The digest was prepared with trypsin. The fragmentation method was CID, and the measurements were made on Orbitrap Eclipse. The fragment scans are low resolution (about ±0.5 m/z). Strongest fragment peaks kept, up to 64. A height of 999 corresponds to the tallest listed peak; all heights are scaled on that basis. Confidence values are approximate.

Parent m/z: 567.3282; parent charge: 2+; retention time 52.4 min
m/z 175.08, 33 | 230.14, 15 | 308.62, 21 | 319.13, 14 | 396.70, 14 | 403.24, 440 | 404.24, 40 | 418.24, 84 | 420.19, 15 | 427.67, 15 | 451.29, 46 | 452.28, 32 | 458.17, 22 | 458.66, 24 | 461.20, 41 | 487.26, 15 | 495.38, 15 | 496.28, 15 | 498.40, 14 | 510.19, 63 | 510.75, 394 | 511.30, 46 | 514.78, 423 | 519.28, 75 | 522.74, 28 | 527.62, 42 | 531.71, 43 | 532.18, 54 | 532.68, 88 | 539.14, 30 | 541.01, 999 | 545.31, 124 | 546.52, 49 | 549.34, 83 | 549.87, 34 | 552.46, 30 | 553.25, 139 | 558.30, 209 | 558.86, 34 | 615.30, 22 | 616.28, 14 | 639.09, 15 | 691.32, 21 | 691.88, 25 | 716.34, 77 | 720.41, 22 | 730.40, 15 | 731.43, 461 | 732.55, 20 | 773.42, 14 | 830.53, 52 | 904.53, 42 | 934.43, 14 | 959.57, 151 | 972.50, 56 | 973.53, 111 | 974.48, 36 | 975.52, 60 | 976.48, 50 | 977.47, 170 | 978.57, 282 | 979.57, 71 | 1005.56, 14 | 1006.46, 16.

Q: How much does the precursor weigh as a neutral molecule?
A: 1132.642 Da. Working: subtract the proton mass 1.00728 from the m/z, then multiply by 2.

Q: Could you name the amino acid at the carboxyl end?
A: Arginine (R)

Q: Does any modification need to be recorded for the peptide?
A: Yes, it is modified: a TMTpro tag on the N-terminus.

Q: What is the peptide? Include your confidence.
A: (tmtpro)-LTPDVER - 0.99

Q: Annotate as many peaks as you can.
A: 175.08 is y1, 403.24 is y3, 404.24 is y3 M+1, 418.24 is b1, 519.28 is b2, 558.30 is prec-H2O++, 615.30 is y5, 716.34 is y6, 731.43 is b4, 732.55 is b4 M+1, 830.53 is b5, 959.57 is b6

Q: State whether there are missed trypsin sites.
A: Missed sites: 0.